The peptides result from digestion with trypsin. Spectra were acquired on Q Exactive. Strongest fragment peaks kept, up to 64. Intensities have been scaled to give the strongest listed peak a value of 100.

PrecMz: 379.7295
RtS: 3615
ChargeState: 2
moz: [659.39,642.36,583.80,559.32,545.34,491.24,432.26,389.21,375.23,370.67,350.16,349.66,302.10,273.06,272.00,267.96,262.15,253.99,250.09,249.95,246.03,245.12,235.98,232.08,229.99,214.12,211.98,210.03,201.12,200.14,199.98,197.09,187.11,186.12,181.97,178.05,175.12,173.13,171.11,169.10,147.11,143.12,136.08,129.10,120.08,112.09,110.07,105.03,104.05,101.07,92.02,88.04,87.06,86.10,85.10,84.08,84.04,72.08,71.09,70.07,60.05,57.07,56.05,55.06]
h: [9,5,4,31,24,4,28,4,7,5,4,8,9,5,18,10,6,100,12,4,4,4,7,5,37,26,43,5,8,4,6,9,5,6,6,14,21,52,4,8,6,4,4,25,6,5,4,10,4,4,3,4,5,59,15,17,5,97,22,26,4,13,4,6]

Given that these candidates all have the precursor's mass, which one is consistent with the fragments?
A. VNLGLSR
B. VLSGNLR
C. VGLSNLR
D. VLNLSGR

Result: A, VNLGLSR. Ion types: b and y; matched: 7 for A, 2 for B, 2 for C and 3 for D.

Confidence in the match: very strong
Labelled peaks: 175.12 y1 +R; 262.15 y2 +S; 375.23 y3 +L; 432.26 y4 +G; 545.34 y5 +L; 659.39 y6 +N; 214.12 b2 +VN; 245.12 y2-NH3; 642.36 y6-NH3; 197.09 b2-NH3; 186.12 a2; 60.05 immonium S; 72.08 immonium V; 86.10 immonium L/I; 87.06 immonium N; 112.09 immonium R-NH3